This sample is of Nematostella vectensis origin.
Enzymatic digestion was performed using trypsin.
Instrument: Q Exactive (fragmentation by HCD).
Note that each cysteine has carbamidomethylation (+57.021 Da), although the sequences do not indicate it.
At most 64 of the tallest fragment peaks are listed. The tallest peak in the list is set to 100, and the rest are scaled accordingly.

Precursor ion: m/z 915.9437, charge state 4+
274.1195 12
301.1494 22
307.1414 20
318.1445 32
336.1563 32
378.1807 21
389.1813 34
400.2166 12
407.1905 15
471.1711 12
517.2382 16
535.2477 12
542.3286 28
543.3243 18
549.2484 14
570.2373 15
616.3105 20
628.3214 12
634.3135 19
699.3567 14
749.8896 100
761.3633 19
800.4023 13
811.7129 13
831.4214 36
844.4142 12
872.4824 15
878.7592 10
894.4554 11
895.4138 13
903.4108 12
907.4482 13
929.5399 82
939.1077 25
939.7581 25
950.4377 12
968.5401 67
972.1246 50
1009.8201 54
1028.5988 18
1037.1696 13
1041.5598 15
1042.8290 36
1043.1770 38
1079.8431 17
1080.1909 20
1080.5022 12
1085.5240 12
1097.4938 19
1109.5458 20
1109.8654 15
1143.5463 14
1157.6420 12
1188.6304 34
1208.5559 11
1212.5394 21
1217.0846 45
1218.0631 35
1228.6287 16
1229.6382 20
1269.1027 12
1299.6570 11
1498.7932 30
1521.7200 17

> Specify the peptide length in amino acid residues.
Its length is 33 residues.

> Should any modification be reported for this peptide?
No, none to report.

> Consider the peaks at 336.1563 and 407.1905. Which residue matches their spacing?
gap=71.0342; residue=alanine (A); residue mass=71.0371

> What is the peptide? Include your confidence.
* SFTAQVIVMNHPGEIHAGYSPVLDCHTAHIACK, 99%

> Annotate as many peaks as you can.
y2 307.1414; y3 378.1807; y5 628.3214; y6 699.3567; y7 800.4023; y9 1097.4938; y9^2+ 549.2484; y10 1212.5394; y13 1521.7200; y13^2+ 761.3633; y17^2+ 950.4377; y22^2+ 1217.0846; y22^3+ 811.7129; y24^3+ 895.4138; y25^3+ 939.1077; y26^3+ 972.1246; y27^3+ 1009.8201; y28^3+ 1042.8290; y29^3+ 1085.5240; b3 336.1563; b4 407.1905; b5 535.2477; b6 634.3135; b11 1228.6287; y22-NH3^2+ 1208.5559; b3-H2O 318.1445; b4-H2O 389.1813; b5-H2O 517.2382; b6-H2O 616.3105; int. TAQ 301.1494; int. TAQV 400.2166; b11 isotope 1229.6382

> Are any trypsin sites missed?
The peptide contains none.